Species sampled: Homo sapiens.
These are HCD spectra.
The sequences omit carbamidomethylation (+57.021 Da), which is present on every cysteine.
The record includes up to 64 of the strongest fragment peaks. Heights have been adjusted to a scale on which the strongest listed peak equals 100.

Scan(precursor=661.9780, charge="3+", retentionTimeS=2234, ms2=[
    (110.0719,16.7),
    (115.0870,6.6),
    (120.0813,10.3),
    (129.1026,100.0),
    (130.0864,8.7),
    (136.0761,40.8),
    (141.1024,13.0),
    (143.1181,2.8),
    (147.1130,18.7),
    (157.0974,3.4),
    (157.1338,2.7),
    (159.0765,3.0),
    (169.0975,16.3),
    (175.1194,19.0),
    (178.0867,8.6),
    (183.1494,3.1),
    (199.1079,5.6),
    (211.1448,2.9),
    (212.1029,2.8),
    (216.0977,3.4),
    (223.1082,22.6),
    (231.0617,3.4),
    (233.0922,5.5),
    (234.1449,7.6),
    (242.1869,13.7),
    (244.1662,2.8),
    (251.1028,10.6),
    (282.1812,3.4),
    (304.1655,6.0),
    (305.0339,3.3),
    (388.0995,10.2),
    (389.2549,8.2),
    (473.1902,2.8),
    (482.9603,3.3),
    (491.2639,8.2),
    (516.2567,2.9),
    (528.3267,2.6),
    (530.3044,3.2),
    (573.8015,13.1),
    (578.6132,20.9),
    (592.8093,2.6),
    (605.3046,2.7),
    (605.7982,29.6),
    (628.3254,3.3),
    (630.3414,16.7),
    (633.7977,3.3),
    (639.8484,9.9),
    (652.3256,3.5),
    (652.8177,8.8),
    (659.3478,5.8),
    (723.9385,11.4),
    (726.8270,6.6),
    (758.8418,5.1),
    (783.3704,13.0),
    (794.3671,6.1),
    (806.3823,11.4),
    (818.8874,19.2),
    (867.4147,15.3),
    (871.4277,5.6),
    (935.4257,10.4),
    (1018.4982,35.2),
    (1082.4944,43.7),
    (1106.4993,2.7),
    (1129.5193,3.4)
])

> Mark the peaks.
y1	147.1130
y4	491.2639
y5	628.3254
y9	1129.5193
y10^2	633.7977
y12^2	726.8270
y13^2	783.3704
y14^2	818.8874
y15^2	867.4147
y15^3	578.6132
b2	251.1028
y1-H2O	129.1026
y1-NH3	130.0864
b2-H2O	233.0922
a2	223.1082
int. PAI	282.1812
int. PAIEGH	605.3046
immonium H	110.0719
immonium Y	136.0761

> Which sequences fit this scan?
YSPAIEGHCNNIHCLAK
Conf.: firm